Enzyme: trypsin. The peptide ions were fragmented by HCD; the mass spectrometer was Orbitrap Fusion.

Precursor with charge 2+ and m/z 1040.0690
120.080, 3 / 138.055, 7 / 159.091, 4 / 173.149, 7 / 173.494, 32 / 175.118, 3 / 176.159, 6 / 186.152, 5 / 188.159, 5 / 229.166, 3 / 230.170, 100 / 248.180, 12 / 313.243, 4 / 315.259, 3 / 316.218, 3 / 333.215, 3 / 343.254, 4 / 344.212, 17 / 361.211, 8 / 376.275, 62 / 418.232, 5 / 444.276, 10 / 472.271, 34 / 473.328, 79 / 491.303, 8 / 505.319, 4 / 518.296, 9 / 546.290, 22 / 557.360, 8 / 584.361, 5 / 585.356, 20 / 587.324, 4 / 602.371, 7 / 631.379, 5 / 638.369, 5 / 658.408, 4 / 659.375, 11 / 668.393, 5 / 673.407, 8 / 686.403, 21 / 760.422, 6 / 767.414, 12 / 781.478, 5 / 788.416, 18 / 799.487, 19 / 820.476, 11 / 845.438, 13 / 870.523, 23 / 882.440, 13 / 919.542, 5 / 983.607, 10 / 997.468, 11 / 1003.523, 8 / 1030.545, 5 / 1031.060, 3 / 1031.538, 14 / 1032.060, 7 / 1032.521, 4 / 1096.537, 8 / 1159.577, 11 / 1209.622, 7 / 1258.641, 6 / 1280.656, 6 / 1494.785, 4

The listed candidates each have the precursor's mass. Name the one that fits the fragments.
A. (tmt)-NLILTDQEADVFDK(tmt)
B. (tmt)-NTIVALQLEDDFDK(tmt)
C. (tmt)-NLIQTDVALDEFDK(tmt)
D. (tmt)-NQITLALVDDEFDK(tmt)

D, namely (tmt)-NQITLALVDDEFDK(tmt).

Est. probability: 99%
Explained peaks:
120.080: immonium F
230.170: cleaved tag
316.218: a1
344.212: b1
376.275: y1
444.276: a2
472.271: b2
491.303: y2
557.360: a3
585.356: b3
638.369: y3
658.408: a4
668.393: b4-18
686.403: b4
767.414: y4
781.478: b5-18
799.487: b5
870.523: b6
882.440: y5
983.607: b7
997.468: y6
1031.060: precursor-18^2
1096.537: y7
1209.622: y8
1280.656: y9
1494.785: y11
Probably co-isolated: (tmt)-MGQLEGWQVFAEPK(tmt)/2 at m/z 1039.56, with b2 418.232, y2 473.328, b3 546.290, y3 602.371, b4 659.375, y4 673.407, b5 788.416, y5 820.476, b6 845.438, y6 919.542, b8 1159.577, b9 1258.641